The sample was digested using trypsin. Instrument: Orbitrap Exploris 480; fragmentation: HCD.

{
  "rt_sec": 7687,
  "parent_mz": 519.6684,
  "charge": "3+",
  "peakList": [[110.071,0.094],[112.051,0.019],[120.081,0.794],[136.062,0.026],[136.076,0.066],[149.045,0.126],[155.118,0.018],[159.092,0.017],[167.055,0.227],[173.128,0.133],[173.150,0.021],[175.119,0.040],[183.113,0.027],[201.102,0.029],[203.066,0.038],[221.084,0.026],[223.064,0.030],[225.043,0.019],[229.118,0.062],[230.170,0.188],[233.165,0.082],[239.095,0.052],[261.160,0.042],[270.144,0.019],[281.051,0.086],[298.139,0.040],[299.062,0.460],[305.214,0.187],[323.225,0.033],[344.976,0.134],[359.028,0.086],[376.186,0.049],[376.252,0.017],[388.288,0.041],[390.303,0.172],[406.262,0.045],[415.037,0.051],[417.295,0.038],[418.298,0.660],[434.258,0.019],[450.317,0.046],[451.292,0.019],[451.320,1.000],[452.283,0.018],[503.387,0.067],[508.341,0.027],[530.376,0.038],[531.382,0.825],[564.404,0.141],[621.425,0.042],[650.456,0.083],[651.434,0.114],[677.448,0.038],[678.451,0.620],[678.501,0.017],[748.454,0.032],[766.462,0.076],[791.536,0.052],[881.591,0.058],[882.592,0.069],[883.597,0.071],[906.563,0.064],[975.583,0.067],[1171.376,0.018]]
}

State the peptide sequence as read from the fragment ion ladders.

The 3+ precursor at m/z 519.6684 corresponds to a neutral mass of 1555.983 Da.

The y-ion series, read from the C-terminus, with a start of 19.018 (water plus a proton):
y1 451.320: +432.302 = K(+304.21)
y2 564.404: +113.084 = L/I
y3 651.434: +87.030 = S
y4 766.462: +115.028 = D
Remaining mass between the last y ion and MH+: 790.53 = an open gap

The b-ion series, read from the N-terminus, with a start of 1.007 (one proton):
b1 418.298: +417.291 = L/I with the terminal +304.21
b2 531.382: +113.084 = L/I
b3 678.451: +147.069 = F
b4 791.536: +113.085 = L/I
b5 906.563: +115.027 = D
The gap from the last b ion to the whole peptide (MH+, less water) is 632.42, which corresponds to an open gap

The peptide that matches is [TMTpro]-LIFLDSIK[TMTpro], with a calculated mass of 1555.983 Da. Caveat: nothing in these steps tells L from I.

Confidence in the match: high
Fragment matches: 451.320 = y1, 564.404 = y2, 651.434 = y3, 766.462 = y4, 418.298 = b1, 531.382 = b2, 678.451 = b3, 791.536 = b4, 906.563 = b5, 748.454 = y4-H2O, 975.583 = b6-H2O, 390.303 = a1, 503.387 = a2, 650.456 = a3, 203.066 = internal-DS, 229.118 = internal-LD, 233.165 = internal-IF-CO, 261.160 = internal-IF, 376.186 = internal-FLD, 120.081 = Imm-F, 305.214 = whole tag